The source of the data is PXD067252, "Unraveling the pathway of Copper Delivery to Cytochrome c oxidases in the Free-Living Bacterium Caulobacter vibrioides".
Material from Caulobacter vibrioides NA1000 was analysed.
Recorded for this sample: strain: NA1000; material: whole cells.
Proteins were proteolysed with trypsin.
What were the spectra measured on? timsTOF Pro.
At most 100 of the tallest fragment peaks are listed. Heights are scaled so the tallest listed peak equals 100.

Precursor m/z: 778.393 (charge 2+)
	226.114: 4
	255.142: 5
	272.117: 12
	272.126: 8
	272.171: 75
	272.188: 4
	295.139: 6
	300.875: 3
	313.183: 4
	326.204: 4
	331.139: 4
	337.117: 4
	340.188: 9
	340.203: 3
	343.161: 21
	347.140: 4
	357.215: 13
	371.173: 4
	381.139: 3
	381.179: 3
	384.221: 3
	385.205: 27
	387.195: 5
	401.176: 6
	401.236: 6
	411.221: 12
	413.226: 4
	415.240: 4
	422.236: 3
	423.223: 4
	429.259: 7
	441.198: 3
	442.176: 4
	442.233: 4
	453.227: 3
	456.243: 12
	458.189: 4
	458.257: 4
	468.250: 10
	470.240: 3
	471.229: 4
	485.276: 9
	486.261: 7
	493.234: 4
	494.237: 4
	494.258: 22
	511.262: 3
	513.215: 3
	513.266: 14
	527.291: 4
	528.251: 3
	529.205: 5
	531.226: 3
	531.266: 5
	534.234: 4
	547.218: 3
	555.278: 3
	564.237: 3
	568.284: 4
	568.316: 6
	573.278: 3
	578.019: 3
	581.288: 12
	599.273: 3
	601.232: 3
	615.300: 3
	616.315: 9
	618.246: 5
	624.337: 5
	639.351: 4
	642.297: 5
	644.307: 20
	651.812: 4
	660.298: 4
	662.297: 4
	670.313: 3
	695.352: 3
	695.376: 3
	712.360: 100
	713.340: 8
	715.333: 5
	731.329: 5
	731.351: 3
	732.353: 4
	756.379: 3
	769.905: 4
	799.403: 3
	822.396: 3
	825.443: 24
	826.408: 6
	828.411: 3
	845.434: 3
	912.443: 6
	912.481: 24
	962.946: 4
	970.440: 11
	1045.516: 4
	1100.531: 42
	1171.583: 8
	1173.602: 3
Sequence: LAAEAGMSLPEVDPR (99%)
Formula: C66H110N18O23S | Calculated monoisotopic mass: 1554.7712 Da | Share of listed intensity explained: 55% | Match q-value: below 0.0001 | Organism: Caulobacter vibrioides | Order not fixed by the main ion series: L1-E4, P14-R15
Interpreted peaks: 255.142 (y_2-17) | 272.171 (y_2) | 340.188 (int(LPE)) | 343.161 (int(AAEA)) | 385.205 (b_4) | 387.195 (y_3) | 413.226 (y_7^2) | 441.198 (int(PEVD)) | 456.243 (b_5) | 468.250 (y_4-18) | 486.261 (y_4) | 513.266 (b_6) | 615.300 (y_5) | 642.297 (y_12-17^2) | 644.307 (b_7) | 712.360 (y_6) | 713.340 (b_8-18) | 731.329 (b_8) | 825.443 (y_7) | 826.408 (b_9-18) | 912.481 (y_8) | 1100.531 (y_10) | 1171.583 (y_11)